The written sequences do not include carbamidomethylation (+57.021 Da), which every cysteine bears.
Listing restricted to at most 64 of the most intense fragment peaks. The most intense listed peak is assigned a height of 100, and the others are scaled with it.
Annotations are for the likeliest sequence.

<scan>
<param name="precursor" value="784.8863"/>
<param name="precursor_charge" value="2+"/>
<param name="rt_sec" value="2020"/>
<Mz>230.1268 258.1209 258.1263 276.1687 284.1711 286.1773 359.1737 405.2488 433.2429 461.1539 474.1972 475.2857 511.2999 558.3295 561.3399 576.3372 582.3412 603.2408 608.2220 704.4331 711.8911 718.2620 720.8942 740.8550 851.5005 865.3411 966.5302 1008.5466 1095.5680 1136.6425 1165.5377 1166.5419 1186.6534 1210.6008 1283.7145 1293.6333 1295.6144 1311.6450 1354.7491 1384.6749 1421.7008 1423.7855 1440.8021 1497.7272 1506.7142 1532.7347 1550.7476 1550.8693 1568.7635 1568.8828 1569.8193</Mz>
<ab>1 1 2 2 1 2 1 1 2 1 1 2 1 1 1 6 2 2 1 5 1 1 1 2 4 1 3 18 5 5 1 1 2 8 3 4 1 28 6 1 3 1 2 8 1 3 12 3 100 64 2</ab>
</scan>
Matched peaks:
230.13: a(2)
258.13: b(2)
359.17: b(3)
461.15: int TDED
474.20: b(4)
475.29: y(4)
558.33: y(5)-H2O
576.34: y(5)
603.24: b(5)
704.43: y(6)
718.26: b(6)
740.86: y(12)-NH3^2
851.50: y(7)
865.34: b(7)
966.53: y(8)
1095.57: y(9)
1210.60: y(10)
1293.63: y(11)-H2O
1311.65: y(11)
1497.73: y(12)
1568.76: precursor
Putative IDs:
* AWTDEDFKTSLQK - high
PTMs: none
Formula: C70H105N17O24
Calculated monoisotopic mass: 1567.7518 Da
Error: +4.0 ppm

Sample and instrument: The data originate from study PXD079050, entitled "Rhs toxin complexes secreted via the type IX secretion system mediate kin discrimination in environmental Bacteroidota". organism=Chryseobacterium nematophagum. Sample details: material: culture supernatant (secreted proteins); genotype: wild type; time: overnight culture; extract: TCA precipitation. Protein cleavage by trypsin. Note that the instrument was timsTOF HT.